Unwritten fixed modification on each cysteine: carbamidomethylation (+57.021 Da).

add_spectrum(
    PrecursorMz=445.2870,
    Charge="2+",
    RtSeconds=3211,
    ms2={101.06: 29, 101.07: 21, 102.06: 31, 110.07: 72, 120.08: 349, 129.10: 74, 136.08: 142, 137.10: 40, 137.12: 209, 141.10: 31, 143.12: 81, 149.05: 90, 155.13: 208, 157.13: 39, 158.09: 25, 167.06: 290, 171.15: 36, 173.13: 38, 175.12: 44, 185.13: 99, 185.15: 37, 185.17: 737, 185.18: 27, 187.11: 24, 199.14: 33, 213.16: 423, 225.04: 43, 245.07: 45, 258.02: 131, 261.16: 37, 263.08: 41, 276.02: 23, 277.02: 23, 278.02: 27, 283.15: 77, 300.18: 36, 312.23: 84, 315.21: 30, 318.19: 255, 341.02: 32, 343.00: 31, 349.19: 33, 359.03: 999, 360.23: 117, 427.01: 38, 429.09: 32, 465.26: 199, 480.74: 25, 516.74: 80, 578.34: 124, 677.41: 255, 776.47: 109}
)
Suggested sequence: IVVLFYK(+8.01) - 0.99
Precursor mass error: +3.4 ppm | Backbone bonds with an ion: 6 of 6 | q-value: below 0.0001 | Measured neutral mass: 888.559 Da | Order not fixed by the main ion series: none
Peak annotations:
* 120.08 = imm(F)
* 136.08 = imm(Y)
* 137.12 = y1-H2O
* 155.13 = y1
* 171.15 = int. VV-CO
* 185.17 = a2
* 199.14 = int. VV
* 213.16 = b2
* 261.16 = int. LF
* 300.18 = y2-H2O
* 312.23 = b3
* 318.19 = y2
* 360.23 = int. VLF
* 465.26 = y3
* 578.34 = y4
* 677.41 = y5
* 776.47 = y6

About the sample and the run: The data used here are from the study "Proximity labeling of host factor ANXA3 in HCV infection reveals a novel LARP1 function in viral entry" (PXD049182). Sample details: organism: Homo sapiens; hepatitis C virus; strain: Huh7.5; material: cell lysate streptavidin pull-down; extract: biotinylated proteins, streptavidin enrichment, in-gel trypsin digest. The proteins had been digested by trypsin. Spectra were recorded on Q Exactive using HCD fragmentation.